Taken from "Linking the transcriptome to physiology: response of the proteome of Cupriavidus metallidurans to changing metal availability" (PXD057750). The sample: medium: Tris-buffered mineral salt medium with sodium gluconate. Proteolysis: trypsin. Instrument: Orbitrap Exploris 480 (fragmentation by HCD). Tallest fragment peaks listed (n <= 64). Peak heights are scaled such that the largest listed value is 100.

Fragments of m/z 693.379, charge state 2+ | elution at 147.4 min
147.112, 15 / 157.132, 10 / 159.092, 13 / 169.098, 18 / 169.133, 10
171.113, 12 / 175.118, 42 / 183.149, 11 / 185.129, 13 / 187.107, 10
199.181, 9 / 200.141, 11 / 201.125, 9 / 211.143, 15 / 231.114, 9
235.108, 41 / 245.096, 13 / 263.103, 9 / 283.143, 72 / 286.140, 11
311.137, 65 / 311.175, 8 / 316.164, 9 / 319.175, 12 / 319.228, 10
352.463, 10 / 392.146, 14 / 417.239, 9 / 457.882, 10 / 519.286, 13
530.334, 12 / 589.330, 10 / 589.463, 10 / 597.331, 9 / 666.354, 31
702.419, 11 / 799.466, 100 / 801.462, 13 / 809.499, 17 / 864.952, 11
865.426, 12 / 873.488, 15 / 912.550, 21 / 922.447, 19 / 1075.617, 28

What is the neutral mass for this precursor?
Applying (m/z − 1.00728) × 2 yields 1384.743 Da.

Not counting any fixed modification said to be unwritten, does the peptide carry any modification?
None to report.

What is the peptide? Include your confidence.
FYYLPLTIAER [high]

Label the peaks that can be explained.
- y7+, 799.47
- a2+, 283.14
- b2+, 311.14
- y1+, 175.12
- y9+, 1075.62
- y8+, 912.55
- internal-LP, 211.14
- internal-IA, 185.13
- y6+, 702.42
- internal-LP-CO, 183.15
- internal-IA-CO, 157.13
- y5+, 589.33

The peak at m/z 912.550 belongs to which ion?
At m/z 912.550: y8+, corresponding to the last 8 residues (LPLTIAER), charge 1+.

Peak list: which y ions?
y1, y5, y6, y7, y8 and y9.

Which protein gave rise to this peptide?
ABC-type transporter, periplasmic component (Rmet_2122, Q1LLH5), residues 48 to 58.

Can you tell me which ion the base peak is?
The peak at m/z 799.466 belongs to y7+, i.e. the last 7 residues (PLTIAER), charge 1+.